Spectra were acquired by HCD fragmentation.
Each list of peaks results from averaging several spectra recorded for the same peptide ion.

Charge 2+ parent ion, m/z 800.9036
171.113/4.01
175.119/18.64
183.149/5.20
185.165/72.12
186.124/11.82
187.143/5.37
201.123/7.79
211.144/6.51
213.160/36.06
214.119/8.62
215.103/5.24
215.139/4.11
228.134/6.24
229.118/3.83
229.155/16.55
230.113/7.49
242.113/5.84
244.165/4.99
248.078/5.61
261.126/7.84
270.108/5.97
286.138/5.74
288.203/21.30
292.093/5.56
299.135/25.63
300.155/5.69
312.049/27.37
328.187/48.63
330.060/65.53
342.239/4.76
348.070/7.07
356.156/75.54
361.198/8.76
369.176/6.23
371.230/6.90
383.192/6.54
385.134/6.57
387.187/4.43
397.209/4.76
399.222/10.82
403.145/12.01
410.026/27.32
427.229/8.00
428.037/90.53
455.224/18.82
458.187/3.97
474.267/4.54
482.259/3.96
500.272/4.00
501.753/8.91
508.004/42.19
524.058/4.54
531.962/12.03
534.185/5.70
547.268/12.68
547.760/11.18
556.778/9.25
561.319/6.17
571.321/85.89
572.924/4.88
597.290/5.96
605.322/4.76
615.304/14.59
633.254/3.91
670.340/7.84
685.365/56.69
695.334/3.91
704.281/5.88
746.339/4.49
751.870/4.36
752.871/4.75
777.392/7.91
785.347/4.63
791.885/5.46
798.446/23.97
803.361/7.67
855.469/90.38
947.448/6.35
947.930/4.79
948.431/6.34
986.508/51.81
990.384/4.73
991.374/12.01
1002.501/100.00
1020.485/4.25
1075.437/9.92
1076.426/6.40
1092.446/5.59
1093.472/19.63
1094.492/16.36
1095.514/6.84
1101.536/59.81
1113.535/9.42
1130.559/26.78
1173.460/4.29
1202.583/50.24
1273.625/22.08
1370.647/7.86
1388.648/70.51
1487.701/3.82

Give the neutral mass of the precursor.
It is 1599.793 Da, since (m/z − 1.00728) × 2 gives that value.

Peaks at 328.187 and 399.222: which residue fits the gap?
Peak-to-peak difference 71.035; matches alanine (A), residue mass 71.037.

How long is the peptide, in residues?
Residue count: 15.

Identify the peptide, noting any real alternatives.
IVDATDMGLNPGEIR [0.99]

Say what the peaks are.
855.469 y8 | 571.321 y5 | 185.165 a2 | 1388.648 y13 | 1101.536 y10 | 685.365 y6 | 986.508 y9 | 1202.583 y11 | 328.187 b3 | 213.160 b2 | 798.446 y7 | 1273.625 y12 | 288.203 y2 | 175.119 y1 | 615.304 b6 | 403.145 int. DATD | 399.222 b4 | 1370.647 y13-H2O | 803.361 b8 | 371.230 a4 | 228.134 int. LN | 597.290 b6-H2O | 286.138 int. VDA | 300.155 int. GEI | 215.103 int. VD | 397.209 int. PGEI | 785.347 b8-H2O | 474.267 y4 | 746.339 b7 | 387.187 int. VDAT | 171.113 int. GL | 500.272 b5 | 482.259 b5-H2O

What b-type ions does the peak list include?
b2, b3, b4, b5, b6, b7 and b8.

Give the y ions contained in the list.
y1, y2, y4, y5, y6, y7, y8, y9, y10, y11, y12 and y13.

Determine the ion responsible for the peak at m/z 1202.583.
m/z 1202.583 is identified as y11, representing the last 11 residues (TDMGLNPGEIR), charge 1+.

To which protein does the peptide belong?
Hydrogenase 3 maturation protease (hycI, P0AEV9), residues 60 to 74.